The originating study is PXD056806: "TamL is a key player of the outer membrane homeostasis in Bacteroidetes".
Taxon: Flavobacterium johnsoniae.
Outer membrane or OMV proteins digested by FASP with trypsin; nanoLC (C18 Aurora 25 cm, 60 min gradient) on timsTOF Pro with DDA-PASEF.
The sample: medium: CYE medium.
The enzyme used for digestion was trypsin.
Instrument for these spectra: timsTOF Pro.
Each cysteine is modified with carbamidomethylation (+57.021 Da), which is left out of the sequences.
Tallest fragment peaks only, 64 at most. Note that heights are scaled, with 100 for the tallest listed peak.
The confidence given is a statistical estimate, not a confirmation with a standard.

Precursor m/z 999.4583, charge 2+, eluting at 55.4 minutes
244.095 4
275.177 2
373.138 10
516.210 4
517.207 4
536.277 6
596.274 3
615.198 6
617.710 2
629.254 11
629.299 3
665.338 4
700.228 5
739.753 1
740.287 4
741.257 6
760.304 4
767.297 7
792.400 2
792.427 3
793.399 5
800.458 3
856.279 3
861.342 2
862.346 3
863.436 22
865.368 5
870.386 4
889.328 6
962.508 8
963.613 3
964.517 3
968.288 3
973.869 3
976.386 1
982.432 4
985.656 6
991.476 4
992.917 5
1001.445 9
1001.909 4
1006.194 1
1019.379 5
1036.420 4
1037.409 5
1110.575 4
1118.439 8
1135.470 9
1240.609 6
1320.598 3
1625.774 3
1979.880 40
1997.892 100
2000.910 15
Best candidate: QDEAANEMFVAQQNFQK
Confidence: 99%
Also possible: n/a
Mods: none
Elemental formula: C85H128N24O30S
Precursor mass error: +3.6 ppm
Matched intensity: 55%
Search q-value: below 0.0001
Observed mass: 1996.902 Da
Annotated peaks:
244.095 4 b2
275.177 2 y2
373.138 10 b3
516.210 4 unassigned
517.207 4 unassigned
536.277 6 y4
596.274 3 unassigned
615.198 6 unassigned
617.710 2 unassigned
629.254 11 b6
629.299 3 unassigned
665.338 4 unassigned
700.228 5 unassigned
739.753 1 unassigned
740.287 4 b7-H2O
741.257 6 b7-NH3
760.304 4 unassigned
767.297 7 unassigned
792.400 2 y6
792.427 3 unassigned
793.399 5 unassigned
800.458 3 unassigned
856.279 3 unassigned
861.342 2 a8
862.346 3 unassigned
863.436 22 y7
865.368 5 unassigned
870.386 4 unassigned
889.328 6 b8
962.508 8 y8
963.613 3 unassigned
964.517 3 unassigned
968.288 3 unassigned
973.869 3 unassigned
976.386 1 unassigned
982.432 4 unassigned
985.656 6 unassigned
991.476 4 unassigned
992.917 5 unassigned
1001.445 9 unassigned
1001.909 4 unassigned
1006.194 1 unassigned
1019.379 5 b9-NH3
1036.420 4 b9
1037.409 5 unassigned
1110.575 4 unassigned
1118.439 8 b10-NH3
1135.470 9 b10
1240.609 6 y10
1320.598 3 unassigned
1625.774 3 y14
1979.880 40 unassigned
1997.892 100 precursor
2000.910 15 unassigned